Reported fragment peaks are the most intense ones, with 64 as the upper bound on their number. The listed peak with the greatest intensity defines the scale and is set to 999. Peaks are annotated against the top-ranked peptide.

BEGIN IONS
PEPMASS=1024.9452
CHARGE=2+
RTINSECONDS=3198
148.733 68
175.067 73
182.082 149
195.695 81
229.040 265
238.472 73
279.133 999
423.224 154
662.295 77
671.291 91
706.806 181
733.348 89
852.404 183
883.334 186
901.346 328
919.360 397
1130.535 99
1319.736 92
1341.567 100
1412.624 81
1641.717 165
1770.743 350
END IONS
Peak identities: y1 +Y 182.08, y2 +P 279.13, y11 1130.54, b9 919.36, b13 1341.57, b13 2+ 671.29, b14 +A 1412.62, b14 2+ 706.81, b17 +ASA 1641.72, b18 +E 1770.74, b9-H2O 901.35, b13-H2O 2+ 662.30, PPID internal 423.22
Proposed peptide: TATC[+57.0215]HSSSSPPIDAASAEPY - probable, 90%
Chemical formula: C85H129N23O34S; Theoretical neutral mass: 2047.8793 Da; Precursor mass error: -1.7 ppm; Explained intensity: 74%; Bonds covered: 6 of 19; Protein: Microtubule-associated protein 1B (MAP1B, P46821); Location: 1811-1830; Neutral mass: 2047.876 Da; Stretches of unproven order: T1-S9, P10-D13, A15-A17

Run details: The material is from Homo sapiens. Experimental condition: material: frontal cortex; clinical group: Alzheimer's disease. Proteins were proteolysed with trypsin. Run on Orbitrap Eclipse, fragmented with HCD.